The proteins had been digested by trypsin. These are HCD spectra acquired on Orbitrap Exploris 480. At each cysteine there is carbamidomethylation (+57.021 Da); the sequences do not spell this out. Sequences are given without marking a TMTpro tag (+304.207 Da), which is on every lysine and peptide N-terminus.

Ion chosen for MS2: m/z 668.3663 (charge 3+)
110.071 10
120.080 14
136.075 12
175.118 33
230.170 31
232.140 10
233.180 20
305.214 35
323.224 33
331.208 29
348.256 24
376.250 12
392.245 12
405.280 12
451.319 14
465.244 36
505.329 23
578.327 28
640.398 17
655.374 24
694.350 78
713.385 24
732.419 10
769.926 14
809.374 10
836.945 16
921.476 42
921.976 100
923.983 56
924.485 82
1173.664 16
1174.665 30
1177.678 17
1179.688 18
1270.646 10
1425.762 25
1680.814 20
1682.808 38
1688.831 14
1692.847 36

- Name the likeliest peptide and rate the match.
  CLPSKDYAEVGR
P(correct): 99%

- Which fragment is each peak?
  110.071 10 ?
120.080 14 ?
136.075 12 immonium Y
175.118 33 y1
230.170 31 ?
232.140 10 y2
233.180 20 ?
305.214 35 tag ion
323.224 33 ?
331.208 29 y3
348.256 24 ?
376.250 12 ?
392.245 12 ?
405.280 12 ?
451.319 14 ?
465.244 36 b1
505.329 23 ?
578.327 28 b2
640.398 17 ?
655.374 24 b6^2+
694.350 78 y6
713.385 24 y10^2+
732.419 10 int PSKD
769.926 14 y11^2+
809.374 10 y7
836.945 16 b9^2+
921.476 42 ?
921.976 100 ?
923.983 56 ?
924.485 82 ?
1173.664 16 ?
1174.665 30 ?
1177.678 17 b5-17
1179.688 18 ?
1270.646 10 ?
1425.762 25 y10
1680.814 20 ?
1682.808 38 ?
1688.831 14 ?
1692.847 36 ?

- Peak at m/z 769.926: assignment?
  You are looking at y11^2+ at m/z 769.926, which corresponds to the last 11 residues (LPSKDYAEVGR), charge 2+.

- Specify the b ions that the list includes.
  b1, b2, b6 and b9.